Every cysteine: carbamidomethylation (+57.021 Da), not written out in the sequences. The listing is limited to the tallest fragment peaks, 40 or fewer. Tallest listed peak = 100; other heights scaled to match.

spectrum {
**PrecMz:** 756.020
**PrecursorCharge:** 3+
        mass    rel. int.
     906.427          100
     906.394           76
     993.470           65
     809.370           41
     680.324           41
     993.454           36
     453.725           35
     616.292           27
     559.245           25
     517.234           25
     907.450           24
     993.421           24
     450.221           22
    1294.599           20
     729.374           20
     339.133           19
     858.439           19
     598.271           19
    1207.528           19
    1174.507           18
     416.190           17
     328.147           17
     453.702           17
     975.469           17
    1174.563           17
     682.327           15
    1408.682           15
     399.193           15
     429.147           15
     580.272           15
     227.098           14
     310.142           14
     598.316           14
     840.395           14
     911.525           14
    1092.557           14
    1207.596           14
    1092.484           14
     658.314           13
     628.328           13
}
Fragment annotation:
450.221,y4
906.394,y8
453.702,y8++
993.421,y9
1092.484,y10
1207.528,y11
517.234,b6
616.292,b7
729.374,b8
1174.507,b12
598.271,b7-H2O
840.395,b9-H2O
328.147,internal PET
Ranked matches:
1) AAGDTTVIENSDVSPETESSEK: probable, 90%
Mods: none
Elemental formula: C91H148N24O43
Matched intensity: 32%
Cleavages seen: 8 of 21
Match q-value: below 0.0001
Species: Homo sapiens
Precursor neutral mass: 2265.038 Da
Order not shown by the fragments: A1-T6, E9-S11, P15-E18, S19-K22

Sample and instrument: Taxon: Homo sapiens. Digestion enzyme: trypsin. Instrument: TripleTOF 5600.